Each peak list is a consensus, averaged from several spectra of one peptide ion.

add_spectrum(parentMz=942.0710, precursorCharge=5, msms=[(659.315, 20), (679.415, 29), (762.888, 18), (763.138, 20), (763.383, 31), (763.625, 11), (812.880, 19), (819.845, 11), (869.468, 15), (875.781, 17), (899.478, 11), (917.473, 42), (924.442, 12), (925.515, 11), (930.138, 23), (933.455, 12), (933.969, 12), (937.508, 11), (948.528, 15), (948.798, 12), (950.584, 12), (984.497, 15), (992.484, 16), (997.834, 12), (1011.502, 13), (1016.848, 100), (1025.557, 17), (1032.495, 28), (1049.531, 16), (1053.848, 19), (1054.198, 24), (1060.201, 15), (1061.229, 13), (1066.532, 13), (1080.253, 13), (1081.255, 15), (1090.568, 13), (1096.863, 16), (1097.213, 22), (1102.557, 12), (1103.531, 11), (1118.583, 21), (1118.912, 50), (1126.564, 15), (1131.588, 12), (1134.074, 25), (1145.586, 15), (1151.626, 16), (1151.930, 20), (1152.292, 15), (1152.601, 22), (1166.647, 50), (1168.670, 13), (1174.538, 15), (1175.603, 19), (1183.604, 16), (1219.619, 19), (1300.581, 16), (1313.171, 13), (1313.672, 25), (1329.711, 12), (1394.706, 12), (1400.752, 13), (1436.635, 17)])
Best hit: IGAPLN[+0.9840]ITGLTDYAQEPYYSTAVGLLHYGKESHLN[+0.9840]GEAEVEKR - 60%; IGAPLNITGLTDYAQ[+0.9840]EPYYSTAVGLLHYGKESHLN[+0.9840]GEAEVEKR - 30%
From protein: Cell division protein FtsA (ftsA, P0ABH0) | Location: 358-400 | Protein's organism: Escherichia coli
Fragment ions (first sequence): 917.473 y8 | 1032.495 y9 | 1145.586 y10 | 992.484 y17++ | 1134.074 y20++ | 1183.604 y21++ | 1313.171 y24++ | 875.781 y24+++ | 1394.706 y25++ | 930.138 y25+++ | 984.497 y26+++ | 1016.848 y27+++ | 1102.557 y29+++ | 899.478 y8-H2O | 1313.672 b13-NH3

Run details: The sample was sourced from Escherichia coli. Ion dissociation was performed by HCD.